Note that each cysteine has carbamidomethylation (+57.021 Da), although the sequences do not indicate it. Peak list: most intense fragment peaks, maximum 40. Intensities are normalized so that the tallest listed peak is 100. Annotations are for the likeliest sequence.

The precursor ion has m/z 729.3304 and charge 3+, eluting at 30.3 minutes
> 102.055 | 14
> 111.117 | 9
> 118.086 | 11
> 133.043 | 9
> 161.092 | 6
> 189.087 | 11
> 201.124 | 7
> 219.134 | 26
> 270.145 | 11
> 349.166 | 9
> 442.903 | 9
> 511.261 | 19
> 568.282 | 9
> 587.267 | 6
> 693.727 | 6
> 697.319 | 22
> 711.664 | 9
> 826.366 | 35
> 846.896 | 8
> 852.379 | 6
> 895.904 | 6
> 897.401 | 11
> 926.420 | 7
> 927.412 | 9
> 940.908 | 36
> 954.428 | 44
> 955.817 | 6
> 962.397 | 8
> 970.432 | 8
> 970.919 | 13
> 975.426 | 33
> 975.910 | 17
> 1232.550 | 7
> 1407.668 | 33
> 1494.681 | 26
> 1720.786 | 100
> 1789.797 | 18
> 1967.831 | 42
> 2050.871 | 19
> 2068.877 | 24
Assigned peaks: y1 = 118.086, y2 = 219.134, y11 = 1232.550, b5 = 511.261, b6 = 568.282, b7 = 697.319, b7²⁺ = 349.166, b8 = 826.366, b9 = 897.401, b10 = 954.428, b14 = 1407.668, b15 = 1494.681, b17 = 1720.786, b18²⁺ = 940.908, b19 = 1967.831, b20 = 2068.877, y2-H2O = 201.124, b17-NH3²⁺ = 852.379, b19-H2O²⁺ = 975.426, b19-NH3²⁺ = 975.910, b20-H2O = 2050.871, int. ST-CO = 161.092, int. ST = 189.087, imm. E = 102.055, imm. C(cam) = 133.043
Putative peptide: RGPAEGEEAGPAERSPECSTV (99%)
PTMs: only the fixed ones | Molecular formula: C87H140N28O36S | Error: -0.6 ppm | Bonds covered: 12 of 20 | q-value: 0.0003 | Residues whose order the peaks leave open: R1-E5, P11-R14, P16-E17

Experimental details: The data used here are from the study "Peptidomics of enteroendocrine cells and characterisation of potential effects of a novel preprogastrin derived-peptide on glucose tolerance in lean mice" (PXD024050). Biological source: Mus musculus. Peptidomics of mouse enteroendocrine cells (FACS-purified NeuroD1/YFP-positive cells), gastrointestinal tissue and primary intestinal culture supernatants to identify novel gut-derived peptides. Designs include regional comparison along the gut, basal versus forskolin/IBMX/glucose-stimulated secretion, and lean versus high fat diet-fed mice. Selected candidate peptides were then tested in vivo for effects on glucose tolerance. Proteolytic digestion was not part of the sample preparation. For these measurements the instrument was Q Exactive.